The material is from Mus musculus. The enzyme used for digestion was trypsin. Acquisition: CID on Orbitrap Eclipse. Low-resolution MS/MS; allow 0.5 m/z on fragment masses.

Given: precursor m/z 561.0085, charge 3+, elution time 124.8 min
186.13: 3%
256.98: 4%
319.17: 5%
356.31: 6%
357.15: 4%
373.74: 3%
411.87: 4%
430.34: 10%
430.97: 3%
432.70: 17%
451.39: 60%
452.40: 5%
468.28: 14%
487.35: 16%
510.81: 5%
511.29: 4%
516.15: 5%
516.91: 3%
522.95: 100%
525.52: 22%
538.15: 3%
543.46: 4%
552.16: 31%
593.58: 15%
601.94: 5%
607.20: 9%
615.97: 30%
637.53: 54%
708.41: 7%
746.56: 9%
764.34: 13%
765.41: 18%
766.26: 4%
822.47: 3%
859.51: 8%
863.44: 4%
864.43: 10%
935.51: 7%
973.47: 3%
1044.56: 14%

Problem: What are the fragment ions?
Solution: y1 (451.39), y2 (637.53), y2²⁺ (319.17), y3 (708.41), y4 (822.47), y4²⁺ (411.87), y5 (935.51), y5²⁺ (468.28), b4 (746.56), b4²⁺ (373.74), b5 (859.51), b5²⁺ (430.34), b6 (973.47), b6²⁺ (487.35), b7 (1044.56), b7²⁺ (522.95), b8²⁺ (615.97), y1 iso1 (452.40)

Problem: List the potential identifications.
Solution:
1) (+304.21)-LWAALNAWK(+304.21) [secure]

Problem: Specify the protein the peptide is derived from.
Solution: Grancalcin (Gca, Q8VC88), residues 120 to 128.

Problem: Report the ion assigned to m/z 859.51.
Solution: The signal at m/z 859.51 is annotated b5: the first 5 residues (LWAAL), charge 1+.

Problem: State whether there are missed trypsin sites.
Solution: Missed sites: 0.

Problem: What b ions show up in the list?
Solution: b4, b5, b6, b7 and b8.